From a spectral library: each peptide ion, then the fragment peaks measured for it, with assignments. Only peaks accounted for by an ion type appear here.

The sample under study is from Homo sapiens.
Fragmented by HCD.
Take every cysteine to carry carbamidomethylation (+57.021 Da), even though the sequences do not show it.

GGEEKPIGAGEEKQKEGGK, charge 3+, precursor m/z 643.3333
102.056 18 imm. E
115.051 18 b2
129.103 100 y1-18
130.087 10 y1-17
147.114 16 y1
244.094 18 b3
261.156 19 y3
268.166 17 PIG internal
299.174 12 IGAG internal
390.203 10 y4
452.255 12 y8(2+)
518.295 13 y5
609.310 25 y12(2+)
629.335 13 y6-17
637.329 13 p-18(3+)
646.355 11 y6
665.855 11 y13(2+)
705.372 13 y14-18(2+)
705.875 14 y14-17(2+)
714.380 79 y14(2+)
778.426 12 y15(2+)
1217.618 12 y12
Chance of being right: 99%